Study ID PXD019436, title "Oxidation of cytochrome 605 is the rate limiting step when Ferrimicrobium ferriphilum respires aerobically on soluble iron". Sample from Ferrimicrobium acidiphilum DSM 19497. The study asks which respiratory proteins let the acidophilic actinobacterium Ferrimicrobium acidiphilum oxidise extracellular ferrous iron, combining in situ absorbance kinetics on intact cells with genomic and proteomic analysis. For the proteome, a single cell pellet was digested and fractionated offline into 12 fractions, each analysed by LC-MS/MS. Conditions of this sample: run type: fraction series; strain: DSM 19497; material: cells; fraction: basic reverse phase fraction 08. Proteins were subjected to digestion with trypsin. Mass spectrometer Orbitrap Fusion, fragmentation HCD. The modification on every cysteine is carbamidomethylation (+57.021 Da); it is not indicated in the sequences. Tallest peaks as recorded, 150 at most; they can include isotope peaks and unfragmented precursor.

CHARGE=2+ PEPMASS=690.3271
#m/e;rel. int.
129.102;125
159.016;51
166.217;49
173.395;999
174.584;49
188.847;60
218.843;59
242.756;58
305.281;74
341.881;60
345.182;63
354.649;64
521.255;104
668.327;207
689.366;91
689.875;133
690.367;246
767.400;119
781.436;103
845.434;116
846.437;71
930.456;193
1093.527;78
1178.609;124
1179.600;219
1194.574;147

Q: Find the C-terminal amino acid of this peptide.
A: Lysine (K).

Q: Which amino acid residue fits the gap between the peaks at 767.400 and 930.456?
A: Here the gap is 163.056, a match for tyrosine (Y) with its residue mass of 163.063.

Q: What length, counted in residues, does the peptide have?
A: Number of residues: 12.

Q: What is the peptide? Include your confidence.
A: GQTYYVFTGDTK
Confidence in the match: 99%

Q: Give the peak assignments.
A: 668.33 -> y6 | 930.46 -> y8 | 1194.57 -> y10 | 129.10 -> y1-H2O | 767.40 -> y7 | 521.26 -> y5 | 1093.53 -> y9 | 345.18 -> y3-H2O

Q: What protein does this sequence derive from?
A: Lipoprotein with Yx(FWY)xxD motif (FEAC_16380, A0A0D8FTF1), residues 65 to 76.

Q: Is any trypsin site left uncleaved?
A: Missed cleavages: none.